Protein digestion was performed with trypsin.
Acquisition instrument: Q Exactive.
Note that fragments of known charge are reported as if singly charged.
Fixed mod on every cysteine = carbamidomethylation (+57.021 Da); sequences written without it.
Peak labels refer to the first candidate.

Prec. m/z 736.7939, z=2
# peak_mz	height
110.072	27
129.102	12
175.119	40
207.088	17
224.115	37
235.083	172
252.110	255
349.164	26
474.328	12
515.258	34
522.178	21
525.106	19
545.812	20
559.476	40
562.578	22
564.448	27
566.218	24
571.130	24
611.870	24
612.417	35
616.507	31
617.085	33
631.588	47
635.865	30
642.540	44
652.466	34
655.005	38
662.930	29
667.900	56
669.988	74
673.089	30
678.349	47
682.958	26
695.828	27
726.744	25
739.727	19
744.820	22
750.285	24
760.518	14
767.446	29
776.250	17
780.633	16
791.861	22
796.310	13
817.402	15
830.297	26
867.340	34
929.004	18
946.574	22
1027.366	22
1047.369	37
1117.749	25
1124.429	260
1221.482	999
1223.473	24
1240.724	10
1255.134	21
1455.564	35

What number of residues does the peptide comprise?
Its length is 12 residues.

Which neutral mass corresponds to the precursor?
In daltons, 1471.573, from (m/z − 1.00728) × 2.

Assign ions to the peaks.
y1 +R 175.119
y6 796.310
y7 +A 867.340
y8 +C 1027.366
y9 +P 1124.429
y10 +P 1221.482
b2 +NH 252.110
b3 +P 349.164
b2-NH3 235.083
a2 224.115
imm(H) 110.072

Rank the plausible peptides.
{"NHPPCASCCVDR": 0.99}

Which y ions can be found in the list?
y1, y6, y7, y8, y9 and y10.

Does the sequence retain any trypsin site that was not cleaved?
No missed sites.